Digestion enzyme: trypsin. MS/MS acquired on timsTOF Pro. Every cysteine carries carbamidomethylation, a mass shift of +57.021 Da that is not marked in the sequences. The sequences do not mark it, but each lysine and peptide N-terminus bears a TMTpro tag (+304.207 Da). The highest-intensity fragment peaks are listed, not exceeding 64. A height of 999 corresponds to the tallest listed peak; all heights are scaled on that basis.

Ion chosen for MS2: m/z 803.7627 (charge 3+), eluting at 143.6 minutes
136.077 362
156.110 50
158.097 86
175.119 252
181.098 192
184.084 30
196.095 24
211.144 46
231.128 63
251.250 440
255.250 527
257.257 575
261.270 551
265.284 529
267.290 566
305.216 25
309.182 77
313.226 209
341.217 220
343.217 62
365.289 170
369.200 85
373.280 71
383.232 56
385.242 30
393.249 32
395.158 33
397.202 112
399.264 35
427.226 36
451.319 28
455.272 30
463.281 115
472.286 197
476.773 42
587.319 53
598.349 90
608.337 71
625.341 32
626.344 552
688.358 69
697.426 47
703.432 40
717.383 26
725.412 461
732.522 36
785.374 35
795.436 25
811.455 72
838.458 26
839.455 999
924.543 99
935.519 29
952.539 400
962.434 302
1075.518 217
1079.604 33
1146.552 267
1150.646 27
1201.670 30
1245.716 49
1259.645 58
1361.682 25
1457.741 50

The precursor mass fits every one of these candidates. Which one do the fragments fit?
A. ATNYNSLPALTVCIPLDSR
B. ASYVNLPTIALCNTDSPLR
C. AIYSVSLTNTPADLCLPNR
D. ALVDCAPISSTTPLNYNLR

The answer is B, ASYVNLPTIALCNTDSPLR.

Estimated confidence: 99%
Peak identities:
ion	m/z
b5	839.455
b3	626.344
b4	725.412
b6	952.539
immonium Y	136.077
y8	962.434
y10	1146.552
y1	175.119
y9	1075.518
y4	472.286
b2	463.281
a6	924.543
a3	598.349
a5	811.455
b3-H2O	608.337
y6	688.358
y11	1259.645
y5	587.319
y13	1457.741
b9-H2O	1245.716
internal LP	211.144
y7-NH3	785.374
b6-NH3	935.519
b8	1150.646
tag ion	305.216